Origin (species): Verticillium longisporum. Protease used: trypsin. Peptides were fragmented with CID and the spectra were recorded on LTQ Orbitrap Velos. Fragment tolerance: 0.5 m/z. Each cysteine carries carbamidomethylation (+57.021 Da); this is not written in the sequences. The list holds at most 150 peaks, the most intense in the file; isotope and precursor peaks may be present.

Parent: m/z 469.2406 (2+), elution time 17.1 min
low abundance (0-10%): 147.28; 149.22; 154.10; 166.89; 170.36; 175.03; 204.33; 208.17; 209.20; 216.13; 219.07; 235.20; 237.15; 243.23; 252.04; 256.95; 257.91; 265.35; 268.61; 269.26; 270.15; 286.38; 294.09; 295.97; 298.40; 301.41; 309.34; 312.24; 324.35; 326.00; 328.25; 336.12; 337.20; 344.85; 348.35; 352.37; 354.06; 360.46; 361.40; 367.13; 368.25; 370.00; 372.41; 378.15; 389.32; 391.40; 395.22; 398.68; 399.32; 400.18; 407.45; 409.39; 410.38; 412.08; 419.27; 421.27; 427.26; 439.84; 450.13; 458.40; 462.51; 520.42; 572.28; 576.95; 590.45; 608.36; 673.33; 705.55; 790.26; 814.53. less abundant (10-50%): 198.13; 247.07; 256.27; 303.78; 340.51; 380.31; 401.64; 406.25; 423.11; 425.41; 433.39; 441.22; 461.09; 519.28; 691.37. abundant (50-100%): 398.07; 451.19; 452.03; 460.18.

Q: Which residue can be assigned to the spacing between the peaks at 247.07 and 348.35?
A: The spacing comes out at 101.28. That corresponds to threonine (T), residue mass 101.05.

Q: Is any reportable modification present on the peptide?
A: No, there is none to report.

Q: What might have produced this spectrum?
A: FVTAGTDAR (confidence 0.99)

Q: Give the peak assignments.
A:
175.03 y1
247.07 b2
348.35 b3
419.27 b4
460.18 p-H2O 2+
519.28 y5
520.42 y5 isotope
590.45 y6
673.33 y7-H2O
691.37 y7

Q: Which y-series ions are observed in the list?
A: y1, y5, y6 and y7.

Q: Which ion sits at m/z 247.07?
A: The ion observed at m/z 247.07 is b2. It represents the first 2 residues (FV), charge 1+.

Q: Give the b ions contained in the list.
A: b2, b3 and b4.

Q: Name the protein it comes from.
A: Cytochrome c oxidase subunit (HYQ45_015576, A0A8I2Z6P0), residues 14 to 22; number of other genes with the same peptide: 1.